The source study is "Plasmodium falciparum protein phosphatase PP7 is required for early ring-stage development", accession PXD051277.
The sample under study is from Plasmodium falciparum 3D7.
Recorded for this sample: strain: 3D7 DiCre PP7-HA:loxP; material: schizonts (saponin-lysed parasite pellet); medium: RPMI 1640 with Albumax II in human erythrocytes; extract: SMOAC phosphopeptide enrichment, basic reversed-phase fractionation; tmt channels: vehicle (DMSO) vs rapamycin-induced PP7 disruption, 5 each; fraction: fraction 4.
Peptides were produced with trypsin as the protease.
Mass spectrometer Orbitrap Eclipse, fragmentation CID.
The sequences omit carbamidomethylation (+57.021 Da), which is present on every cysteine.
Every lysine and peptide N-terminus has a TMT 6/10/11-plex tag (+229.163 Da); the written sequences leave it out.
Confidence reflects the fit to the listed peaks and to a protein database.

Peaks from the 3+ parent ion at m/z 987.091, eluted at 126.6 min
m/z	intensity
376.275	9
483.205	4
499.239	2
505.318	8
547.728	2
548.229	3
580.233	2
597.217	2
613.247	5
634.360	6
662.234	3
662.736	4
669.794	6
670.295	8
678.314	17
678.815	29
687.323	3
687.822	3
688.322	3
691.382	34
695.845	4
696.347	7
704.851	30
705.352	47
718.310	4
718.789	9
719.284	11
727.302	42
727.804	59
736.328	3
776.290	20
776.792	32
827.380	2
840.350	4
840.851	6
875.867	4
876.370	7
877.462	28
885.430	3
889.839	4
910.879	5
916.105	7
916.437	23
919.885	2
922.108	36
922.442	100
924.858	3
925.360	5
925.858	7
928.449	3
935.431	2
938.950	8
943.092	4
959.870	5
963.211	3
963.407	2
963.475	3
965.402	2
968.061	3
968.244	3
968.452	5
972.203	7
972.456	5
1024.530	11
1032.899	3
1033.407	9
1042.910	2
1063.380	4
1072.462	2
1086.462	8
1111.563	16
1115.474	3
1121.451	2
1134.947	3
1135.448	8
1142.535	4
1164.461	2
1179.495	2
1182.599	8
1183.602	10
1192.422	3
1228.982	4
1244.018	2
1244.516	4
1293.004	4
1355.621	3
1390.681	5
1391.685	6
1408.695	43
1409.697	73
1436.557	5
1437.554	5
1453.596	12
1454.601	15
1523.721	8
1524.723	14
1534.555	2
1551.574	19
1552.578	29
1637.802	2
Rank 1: S[+79.9663]NS[+79.9663]RNDEMLDPEASFWGEEK
Estimated confidence: 0.99
Modifications: phosphorylation on S1 and phosphorylation on S3; Chemical formula: C114[13C]8H187N29[15N]2O48P2S; Calculated mass: 2958.2550 Da; Intensity explained: 64%; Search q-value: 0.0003; From protein: Apical membrane antigen 1 (PF3D7_1133400, Q7KQK5); Protein positions: 588-607; Residues whose order the peaks leave open: S1-D6, P11-E12
Assigned peaks:
376.275	y1
483.205	b6-H3PO4++
505.318	y2
547.728	b7-H3PO4++
548.229	b7-H3PO4++ isotope
580.233	b3-H3PO4
613.247	b8-H3PO4++
634.360	y3
662.234	b8++
662.736	b8++ isotope
669.794	b9-H3PO4++
670.295	b9-H3PO4++ isotope
691.382	y4
695.845	y10-H2O++
704.851	y10++
705.352	y10++ isotope
727.302	b10-H3PO4++
727.804	b10-H3PO4++ isotope
736.328	b4-H3PO4
776.290	b10++
776.792	b10++ isotope
840.350	b12-H3PO4++
840.851	b12-H3PO4++ isotope
875.867	b13-H3PO4++
876.370	b13-H3PO4++ isotope
877.462	y5
924.858	b13++
925.360	b13++ isotope
925.858	b13++ 2nd isotope
965.402	b6-H3PO4
1024.530	y6
1032.899	b15-H2O++
1063.380	b6
1111.563	y7
1134.947	b16++
1182.599	y8
1183.602	y8 isotope
1192.422	b7
1390.681	y10-H2O
1391.685	y10-H2O isotope
1408.695	y10
1409.697	y10 isotope
1436.557	b9
1437.554	b9 isotope
1453.596	b10-H3PO4
1454.601	b10-H3PO4 isotope
1523.721	y11
1524.723	y11 isotope
1534.555	b10-NH3
1551.574	b10
1552.578	b10 isotope